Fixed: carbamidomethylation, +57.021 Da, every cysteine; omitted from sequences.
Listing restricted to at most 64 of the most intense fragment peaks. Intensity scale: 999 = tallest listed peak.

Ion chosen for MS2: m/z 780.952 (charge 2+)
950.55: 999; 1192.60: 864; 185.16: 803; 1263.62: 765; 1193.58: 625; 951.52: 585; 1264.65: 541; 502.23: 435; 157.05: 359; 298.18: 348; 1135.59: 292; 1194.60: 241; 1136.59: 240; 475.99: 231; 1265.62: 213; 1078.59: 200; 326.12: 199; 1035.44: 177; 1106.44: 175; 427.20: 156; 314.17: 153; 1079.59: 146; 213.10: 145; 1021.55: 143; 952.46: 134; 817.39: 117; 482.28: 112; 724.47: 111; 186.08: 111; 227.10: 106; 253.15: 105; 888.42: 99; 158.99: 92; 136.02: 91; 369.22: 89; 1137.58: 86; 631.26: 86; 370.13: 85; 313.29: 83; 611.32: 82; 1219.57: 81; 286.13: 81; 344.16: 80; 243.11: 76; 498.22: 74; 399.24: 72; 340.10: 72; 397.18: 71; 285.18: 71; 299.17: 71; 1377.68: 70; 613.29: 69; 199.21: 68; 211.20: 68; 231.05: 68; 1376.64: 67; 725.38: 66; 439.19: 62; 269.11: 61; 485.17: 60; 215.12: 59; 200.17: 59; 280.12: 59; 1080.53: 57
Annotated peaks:
482.28 y4
724.47 y6 +IE
950.55 y8 +PE
475.99 y8(2+)
1021.55 y9 +A
1078.59 y10 +G
1135.59 y11 +G
1192.60 y12 +G
1263.62 y13 +A
1079.59 b12
502.23 y9-H2O(2+)
157.05 a2
185.16 y1 or b2
298.18 y2 or b3
369.22 y3 or b4
611.32 y5 or b8
725.38 y6 isotope
951.52 y8 isotope
1080.53 b12 isotope
1136.59 y11 isotope
1193.58 y12 isotope
1264.65 y13 isotope
Possible identities:
1. ALIAGGGAPEIELALR[+10.0083], 0.99
Elemental formula: C63[13C]6H119N15[15N]4O21
Calculated monoisotopic mass: 1559.8911 Da
Taxon: Homo sapiens
Measured neutral mass: 1559.889 Da

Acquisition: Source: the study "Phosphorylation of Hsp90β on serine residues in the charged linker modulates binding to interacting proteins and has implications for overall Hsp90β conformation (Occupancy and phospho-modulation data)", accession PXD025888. Sample origin: Homo sapiens. Human Hsp90β phosphorylation at two linker serines was measured in cultured cell lines by targeted mass spectrometry, and compared across stresses, drugs and cellular compartments. Wild type and a non-phosphorylatable double alanine mutant were also compared for interacting proteins. Data acquired on Orbitrap Fusion. Expect fragment mass errors of up to 0.5 m/z.